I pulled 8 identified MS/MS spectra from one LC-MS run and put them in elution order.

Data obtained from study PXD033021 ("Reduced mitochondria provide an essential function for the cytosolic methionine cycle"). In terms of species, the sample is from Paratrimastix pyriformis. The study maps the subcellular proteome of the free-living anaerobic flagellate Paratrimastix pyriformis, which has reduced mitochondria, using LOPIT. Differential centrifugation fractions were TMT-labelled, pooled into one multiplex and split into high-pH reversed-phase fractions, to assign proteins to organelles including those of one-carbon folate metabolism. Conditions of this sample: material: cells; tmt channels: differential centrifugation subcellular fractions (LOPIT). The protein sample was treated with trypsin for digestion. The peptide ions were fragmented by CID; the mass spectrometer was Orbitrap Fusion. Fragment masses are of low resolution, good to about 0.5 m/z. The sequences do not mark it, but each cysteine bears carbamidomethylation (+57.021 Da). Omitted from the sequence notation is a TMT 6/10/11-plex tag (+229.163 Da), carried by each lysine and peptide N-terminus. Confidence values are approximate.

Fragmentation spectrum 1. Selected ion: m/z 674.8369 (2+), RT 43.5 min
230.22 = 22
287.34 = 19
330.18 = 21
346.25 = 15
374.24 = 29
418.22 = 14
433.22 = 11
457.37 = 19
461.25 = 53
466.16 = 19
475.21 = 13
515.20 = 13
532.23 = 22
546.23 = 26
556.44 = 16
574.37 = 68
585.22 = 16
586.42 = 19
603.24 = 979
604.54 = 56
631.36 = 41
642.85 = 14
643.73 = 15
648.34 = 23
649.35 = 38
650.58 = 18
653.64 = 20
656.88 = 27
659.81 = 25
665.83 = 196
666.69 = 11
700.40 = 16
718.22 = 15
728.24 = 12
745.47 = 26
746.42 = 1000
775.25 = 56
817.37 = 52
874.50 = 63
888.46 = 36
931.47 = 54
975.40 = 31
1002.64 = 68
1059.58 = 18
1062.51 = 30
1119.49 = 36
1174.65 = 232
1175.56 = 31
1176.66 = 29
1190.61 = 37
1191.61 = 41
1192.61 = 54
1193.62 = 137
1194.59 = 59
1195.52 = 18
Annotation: b6 at 746.42, y7 at 603.24, b12 at 1174.65, precursor-H2O²⁺ at 665.83, b10 at 1002.64, b4 at 574.37, b8 at 874.50, y9 at 775.25, b9 at 931.47, b3 at 461.25, b7 at 817.37, b5 at 631.36, y10 at 888.46, b12 M+1 at 1175.56, y11 at 975.40, y12 at 1062.51, b2 at 374.24, y6 at 532.23, y3-NH3 at 330.18, b11 at 1059.58, a2 at 346.25, y4 at 418.22, y5 at 475.21
Proposed sequence: GSSLGDAGGAGDR
Estimated probability: 99%
Bond coverage: 12 of 12; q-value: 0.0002

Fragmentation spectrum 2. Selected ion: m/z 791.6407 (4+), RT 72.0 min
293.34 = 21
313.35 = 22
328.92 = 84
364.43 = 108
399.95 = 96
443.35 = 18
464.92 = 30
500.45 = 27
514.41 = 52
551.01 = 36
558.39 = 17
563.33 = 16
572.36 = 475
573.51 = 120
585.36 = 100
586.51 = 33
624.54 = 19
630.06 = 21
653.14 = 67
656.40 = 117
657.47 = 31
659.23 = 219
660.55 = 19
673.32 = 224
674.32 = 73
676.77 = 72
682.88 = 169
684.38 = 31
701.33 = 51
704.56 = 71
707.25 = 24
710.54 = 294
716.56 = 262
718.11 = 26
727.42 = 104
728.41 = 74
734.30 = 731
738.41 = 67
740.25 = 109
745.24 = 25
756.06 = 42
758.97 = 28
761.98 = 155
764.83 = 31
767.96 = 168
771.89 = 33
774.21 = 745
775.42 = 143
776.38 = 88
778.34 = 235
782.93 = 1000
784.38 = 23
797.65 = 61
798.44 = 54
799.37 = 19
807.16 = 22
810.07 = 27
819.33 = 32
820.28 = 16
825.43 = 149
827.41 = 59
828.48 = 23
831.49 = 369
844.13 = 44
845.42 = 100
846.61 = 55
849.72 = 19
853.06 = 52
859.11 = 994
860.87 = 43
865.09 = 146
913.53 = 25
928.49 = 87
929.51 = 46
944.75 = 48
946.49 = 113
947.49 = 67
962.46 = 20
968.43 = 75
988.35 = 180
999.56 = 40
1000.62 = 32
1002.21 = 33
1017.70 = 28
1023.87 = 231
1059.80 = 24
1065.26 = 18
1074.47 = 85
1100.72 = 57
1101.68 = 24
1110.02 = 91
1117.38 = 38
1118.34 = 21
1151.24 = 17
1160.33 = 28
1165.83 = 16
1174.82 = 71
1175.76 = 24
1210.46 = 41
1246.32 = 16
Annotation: y14²⁺ at 774.21, y6 at 572.36, b17²⁺ at 1023.87, y7 at 673.32, b16²⁺ at 988.35, y6 M+1 at 573.51, b6 at 656.40, y10 at 946.49, b7²⁺ at 364.43, b7 at 727.42, b5 at 585.36, y9 at 845.42, b8²⁺ at 399.95, b19²⁺ at 1110.02, y10-H2O at 928.49, b18²⁺ at 1074.47, y7 M+1 at 674.32, y10 M+1 at 947.49, y9-H2O at 827.41, y9 M+1 at 846.61, b4 at 514.41, y11-H2O at 999.56, b5 M+1 at 586.51, y11-H2O M+1 at 1000.62, b6 M+1 at 657.47, b9 at 913.53
Proposed sequence: AAAAAAAADDDDDDEKATATATTPAAASR
Estimated probability: 99%
Bond coverage: 14 of 28; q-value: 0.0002

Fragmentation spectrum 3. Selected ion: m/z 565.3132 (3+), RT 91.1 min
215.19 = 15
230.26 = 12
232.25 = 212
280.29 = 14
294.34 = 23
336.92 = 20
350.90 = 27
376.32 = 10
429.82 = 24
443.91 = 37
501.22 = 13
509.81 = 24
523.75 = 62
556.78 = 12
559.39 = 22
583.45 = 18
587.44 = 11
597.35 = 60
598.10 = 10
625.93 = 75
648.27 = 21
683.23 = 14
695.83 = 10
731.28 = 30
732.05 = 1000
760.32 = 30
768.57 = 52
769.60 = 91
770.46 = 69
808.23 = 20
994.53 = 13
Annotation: b8²⁺ at 732.05, y2 at 232.25, b6²⁺ at 625.93, b4²⁺ at 523.75, b5²⁺ at 597.35, b9²⁺ at 760.32, b2²⁺ at 350.90, b1²⁺ at 294.34, y6 at 648.27, y7 at 808.23, y5 at 501.22, b1 at 587.44
Proposed sequence: KIWCFGPDGR
Estimated probability: 99%
Bond coverage: 8 of 9; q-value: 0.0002

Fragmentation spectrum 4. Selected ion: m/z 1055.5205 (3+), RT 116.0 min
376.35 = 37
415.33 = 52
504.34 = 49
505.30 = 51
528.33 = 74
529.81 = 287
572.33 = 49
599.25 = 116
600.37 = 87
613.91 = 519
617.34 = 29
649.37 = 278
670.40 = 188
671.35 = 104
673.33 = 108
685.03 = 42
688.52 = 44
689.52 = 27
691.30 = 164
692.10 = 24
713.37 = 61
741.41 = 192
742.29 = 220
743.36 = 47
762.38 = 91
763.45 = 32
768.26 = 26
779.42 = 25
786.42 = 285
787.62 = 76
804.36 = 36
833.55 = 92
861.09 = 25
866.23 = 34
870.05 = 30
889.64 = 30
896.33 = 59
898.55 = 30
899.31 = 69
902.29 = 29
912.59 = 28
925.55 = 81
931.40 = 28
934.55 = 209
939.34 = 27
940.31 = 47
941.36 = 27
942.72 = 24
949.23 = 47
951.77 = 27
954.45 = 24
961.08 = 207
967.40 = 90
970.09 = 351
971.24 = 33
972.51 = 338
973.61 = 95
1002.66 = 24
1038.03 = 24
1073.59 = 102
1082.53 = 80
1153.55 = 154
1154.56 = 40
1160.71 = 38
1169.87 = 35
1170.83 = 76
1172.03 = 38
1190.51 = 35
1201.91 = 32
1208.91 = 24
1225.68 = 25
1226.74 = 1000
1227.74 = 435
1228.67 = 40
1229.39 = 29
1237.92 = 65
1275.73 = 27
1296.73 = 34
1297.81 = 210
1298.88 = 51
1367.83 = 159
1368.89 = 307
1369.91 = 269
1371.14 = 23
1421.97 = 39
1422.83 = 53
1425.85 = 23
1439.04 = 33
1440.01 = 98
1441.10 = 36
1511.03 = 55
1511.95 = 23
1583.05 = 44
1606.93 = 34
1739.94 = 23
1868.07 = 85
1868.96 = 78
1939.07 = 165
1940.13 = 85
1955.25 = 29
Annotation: y10 at 1226.74, y10²⁺ at 613.91, y10 M+1 at 1227.74, b16²⁺ at 970.09, b6 at 972.51, y12 at 1368.89, y8²⁺ at 529.81, b5 at 786.42, y11²⁺ at 649.37, y12 M+1 at 1369.91, y11 at 1297.81, b15²⁺ at 934.55, b16-H2O²⁺ at 961.08, b16 at 1939.07, y4 at 691.30, b4 at 673.33, b7 at 1073.59, b6 M+1 at 973.61, y6 at 833.55, y5 at 762.38, b15 at 1868.07, b16 M+1 at 1940.13, b15-H2O²⁺ at 925.55, b15 M+1 at 1868.96, y13²⁺ at 713.37, b10 at 1422.83, y11 M+1 at 1298.88, y2 at 505.30, b3 at 572.33, y12²⁺ at 685.03, b8 at 1160.71, y1 at 376.35, y5 M+1 at 763.45, y3-NH3 at 617.34, b9 at 1275.73, b6-H2O at 954.45, b13 at 1739.94, y13 at 1425.85
Proposed sequence: DNLTLWTSDM(ox)TTDGAAPAPQAAGEEK
Estimated probability: 99%
Bond coverage: 18 of 25; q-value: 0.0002

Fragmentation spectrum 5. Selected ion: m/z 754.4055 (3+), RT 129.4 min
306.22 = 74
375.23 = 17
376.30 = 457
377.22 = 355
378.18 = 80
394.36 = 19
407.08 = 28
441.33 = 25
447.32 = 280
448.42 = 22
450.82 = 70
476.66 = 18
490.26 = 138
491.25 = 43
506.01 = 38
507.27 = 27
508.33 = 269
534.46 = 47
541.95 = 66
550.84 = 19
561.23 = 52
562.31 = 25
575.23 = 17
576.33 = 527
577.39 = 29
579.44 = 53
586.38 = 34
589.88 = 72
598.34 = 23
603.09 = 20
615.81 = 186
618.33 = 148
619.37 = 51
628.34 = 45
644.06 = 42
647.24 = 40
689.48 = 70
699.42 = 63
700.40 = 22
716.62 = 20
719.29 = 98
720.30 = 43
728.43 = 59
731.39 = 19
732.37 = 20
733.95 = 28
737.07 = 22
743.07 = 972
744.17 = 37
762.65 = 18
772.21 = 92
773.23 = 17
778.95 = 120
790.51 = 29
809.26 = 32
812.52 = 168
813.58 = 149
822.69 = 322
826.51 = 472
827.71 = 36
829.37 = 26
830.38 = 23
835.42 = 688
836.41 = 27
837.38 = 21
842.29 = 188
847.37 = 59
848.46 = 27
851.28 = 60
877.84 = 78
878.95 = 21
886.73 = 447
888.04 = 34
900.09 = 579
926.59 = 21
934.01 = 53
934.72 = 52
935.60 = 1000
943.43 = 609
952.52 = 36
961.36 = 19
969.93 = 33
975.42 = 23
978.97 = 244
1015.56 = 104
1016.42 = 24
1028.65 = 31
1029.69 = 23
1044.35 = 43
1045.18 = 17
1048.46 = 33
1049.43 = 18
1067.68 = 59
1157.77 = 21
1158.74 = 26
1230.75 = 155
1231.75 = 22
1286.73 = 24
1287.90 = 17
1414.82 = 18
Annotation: b16²⁺ at 943.43, b15²⁺ at 886.73, y3 at 377.22, b13²⁺ at 822.69, b17²⁺ at 978.97, b6 at 812.52, y6 at 618.33, y4 at 490.26, y7 at 719.29, b12²⁺ at 772.21, y3 M+1 at 378.18, y2 at 306.22, b5 at 699.42, y8 at 847.37, b9²⁺ at 579.44, y5 at 561.23, y6 M+1 at 619.37, y4 M+1 at 491.25, y7 M+1 at 720.30, b4 at 586.38, b8 at 1028.65, y8 M+1 at 848.46, y5 M+1 at 562.31, b10 at 1286.73, b8 M+1 at 1029.69, y9 at 975.42, b5 M+1 at 700.40, b9 at 1157.77, b11 at 1414.82, b10 M+1 at 1287.90
Proposed sequence: AALTLISEEEQQTGAIAMR
Estimated probability: 90%
Bond coverage: 13 of 18; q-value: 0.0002

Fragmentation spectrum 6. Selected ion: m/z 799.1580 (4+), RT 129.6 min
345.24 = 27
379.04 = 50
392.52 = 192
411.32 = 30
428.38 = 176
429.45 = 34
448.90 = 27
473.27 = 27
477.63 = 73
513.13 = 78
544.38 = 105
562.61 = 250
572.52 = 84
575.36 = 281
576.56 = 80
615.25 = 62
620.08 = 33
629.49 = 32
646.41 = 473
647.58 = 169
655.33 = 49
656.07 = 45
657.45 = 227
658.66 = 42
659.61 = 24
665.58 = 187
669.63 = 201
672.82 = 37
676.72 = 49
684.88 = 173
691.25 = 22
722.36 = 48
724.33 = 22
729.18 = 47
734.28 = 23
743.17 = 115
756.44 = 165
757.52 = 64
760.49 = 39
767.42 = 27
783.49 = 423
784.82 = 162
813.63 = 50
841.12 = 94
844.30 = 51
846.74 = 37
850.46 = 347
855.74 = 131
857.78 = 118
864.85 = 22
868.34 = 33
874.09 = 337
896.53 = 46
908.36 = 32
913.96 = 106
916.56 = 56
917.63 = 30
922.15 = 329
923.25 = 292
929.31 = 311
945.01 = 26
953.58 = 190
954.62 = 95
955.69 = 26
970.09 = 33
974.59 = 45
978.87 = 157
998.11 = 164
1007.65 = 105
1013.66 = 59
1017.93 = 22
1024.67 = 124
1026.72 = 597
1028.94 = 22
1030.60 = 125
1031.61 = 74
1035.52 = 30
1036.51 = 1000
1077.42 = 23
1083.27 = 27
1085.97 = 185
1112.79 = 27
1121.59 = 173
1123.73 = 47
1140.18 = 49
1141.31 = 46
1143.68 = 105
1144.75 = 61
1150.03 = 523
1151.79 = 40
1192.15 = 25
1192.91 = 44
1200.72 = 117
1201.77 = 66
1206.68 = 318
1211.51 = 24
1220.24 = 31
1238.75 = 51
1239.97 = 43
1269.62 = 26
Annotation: b19²⁺ at 1150.03, y6 at 646.41, y7 at 783.49, b21³⁺ at 850.46, b22³⁺ at 874.09, b14²⁺ at 922.15, y17²⁺ at 929.31, y5 at 575.36, y11²⁺ at 562.61, b4 at 657.45, b10²⁺ at 669.63, y7²⁺ at 392.52, y9 at 953.58, y18³⁺ at 665.58, b17²⁺ at 1085.97, y4 at 428.38, y6 M+1 at 647.58, b5 at 756.44, b15²⁺ at 978.87, y16²⁺ at 855.74, b7 at 1030.60, y10 at 1024.67, b13²⁺ at 857.78, b9 at 1200.72, b11²⁺ at 743.17, b3 at 544.38, y10-NH3 or b26³⁺ at 1007.65, b8 at 1143.68, y9 M+1 at 954.62, b8²⁺ at 572.52, y5 M+1 at 576.56, b7 M+1 at 1031.61, b9 M+1 at 1201.77, b5 M+1 at 757.52, b8 M+1 at 1144.75, b6 at 916.56, y12 at 1238.75, y11 at 1123.73, y8 at 896.53, y4 M+1 at 429.45, y4-NH3 at 411.32, b6 M+1 at 917.63, b2 at 473.27, b1 at 345.24
Proposed sequence: DQAIVCNIGHFDNEIDVAGLHAFPGVR
Estimated probability: 99%
Bond coverage: 22 of 26; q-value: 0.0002

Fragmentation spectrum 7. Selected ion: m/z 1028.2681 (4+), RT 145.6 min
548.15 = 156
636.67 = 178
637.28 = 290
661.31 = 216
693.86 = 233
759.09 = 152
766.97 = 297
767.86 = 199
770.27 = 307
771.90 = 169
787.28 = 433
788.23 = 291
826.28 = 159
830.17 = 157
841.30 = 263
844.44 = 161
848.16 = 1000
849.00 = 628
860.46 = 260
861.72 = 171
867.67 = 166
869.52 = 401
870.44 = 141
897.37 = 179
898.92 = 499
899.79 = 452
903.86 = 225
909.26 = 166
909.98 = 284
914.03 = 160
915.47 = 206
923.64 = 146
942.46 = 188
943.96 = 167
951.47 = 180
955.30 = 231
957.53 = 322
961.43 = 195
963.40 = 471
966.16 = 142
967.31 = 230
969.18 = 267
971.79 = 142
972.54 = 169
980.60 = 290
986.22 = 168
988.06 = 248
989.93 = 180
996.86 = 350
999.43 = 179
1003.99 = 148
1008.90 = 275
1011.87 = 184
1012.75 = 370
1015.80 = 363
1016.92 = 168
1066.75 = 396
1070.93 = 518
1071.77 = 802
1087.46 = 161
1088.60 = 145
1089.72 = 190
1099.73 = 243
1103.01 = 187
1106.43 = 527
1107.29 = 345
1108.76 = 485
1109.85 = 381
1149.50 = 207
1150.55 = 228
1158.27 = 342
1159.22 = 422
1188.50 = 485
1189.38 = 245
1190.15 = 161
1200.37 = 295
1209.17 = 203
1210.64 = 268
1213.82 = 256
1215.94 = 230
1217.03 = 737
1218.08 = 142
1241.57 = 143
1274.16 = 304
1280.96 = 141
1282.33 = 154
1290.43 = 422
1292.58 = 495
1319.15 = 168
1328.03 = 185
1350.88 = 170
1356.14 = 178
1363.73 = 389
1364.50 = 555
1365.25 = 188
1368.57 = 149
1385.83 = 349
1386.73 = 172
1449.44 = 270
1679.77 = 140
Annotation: y13²⁺ at 848.16, y18²⁺ at 1106.43, y17²⁺ at 1070.93, y29³⁺ at 1108.76, b5 at 787.28, b12 at 1385.83, b20²⁺ at 1158.27, y7-H2O at 980.60, y4 at 661.31, b7 at 915.47, b7-H2O at 897.37, b12 M+1 at 1386.73, b8 at 972.54, b17²⁺ at 986.22, b9 at 1087.46, b6 at 844.44, b14 at 1679.77
Proposed sequence: AEEDIGAGDQGIM(ox)FGYATNETPELM(ox)PLSHLLATK
Estimated probability: 99%
Bond coverage: 12 of 33; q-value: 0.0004

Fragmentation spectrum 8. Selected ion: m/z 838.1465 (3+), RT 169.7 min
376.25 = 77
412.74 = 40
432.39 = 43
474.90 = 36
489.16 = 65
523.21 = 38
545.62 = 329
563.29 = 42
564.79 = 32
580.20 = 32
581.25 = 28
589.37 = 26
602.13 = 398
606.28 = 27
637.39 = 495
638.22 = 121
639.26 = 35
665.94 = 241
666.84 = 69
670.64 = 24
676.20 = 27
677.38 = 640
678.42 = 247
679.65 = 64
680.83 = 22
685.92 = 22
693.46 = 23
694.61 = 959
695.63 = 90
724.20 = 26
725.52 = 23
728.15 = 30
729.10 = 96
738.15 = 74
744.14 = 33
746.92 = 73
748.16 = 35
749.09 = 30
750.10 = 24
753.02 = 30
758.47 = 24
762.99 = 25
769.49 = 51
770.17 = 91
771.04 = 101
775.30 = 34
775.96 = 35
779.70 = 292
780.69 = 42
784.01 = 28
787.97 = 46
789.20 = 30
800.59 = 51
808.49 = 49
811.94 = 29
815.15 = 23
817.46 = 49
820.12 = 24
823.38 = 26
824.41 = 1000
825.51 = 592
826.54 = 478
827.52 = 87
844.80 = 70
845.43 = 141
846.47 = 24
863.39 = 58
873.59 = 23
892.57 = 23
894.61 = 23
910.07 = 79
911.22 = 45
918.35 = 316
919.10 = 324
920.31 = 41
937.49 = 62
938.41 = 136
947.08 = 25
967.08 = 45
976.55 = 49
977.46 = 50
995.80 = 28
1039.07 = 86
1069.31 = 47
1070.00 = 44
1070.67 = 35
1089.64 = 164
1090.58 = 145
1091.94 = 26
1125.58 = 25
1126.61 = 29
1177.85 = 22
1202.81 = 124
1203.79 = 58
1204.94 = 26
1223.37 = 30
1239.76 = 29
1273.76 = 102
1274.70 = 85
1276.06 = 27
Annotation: y5 at 824.41, b11²⁺ at 694.61, y4 at 677.38, b9²⁺ at 637.39, b8²⁺ at 602.13, b7²⁺ at 545.62, b15²⁺ at 918.35, b13-H2O²⁺ at 779.70, y4 M+1 at 678.42, b10²⁺ at 665.94, b7 at 1089.64, b5-H2O or b14²⁺ at 845.43, b8 at 1202.81, b9 at 1273.76, b12-H2O²⁺ at 729.10, b9 M+1 at 1274.70, y1 at 376.25, b8 M+1 at 1203.79, b5 at 863.39, b6 at 976.55, y10 at 1239.76, y8 at 1125.58
Proposed sequence: DLYQNLILAGGSTIFPGFK
Estimated probability: 99%
Bond coverage: 10 of 18; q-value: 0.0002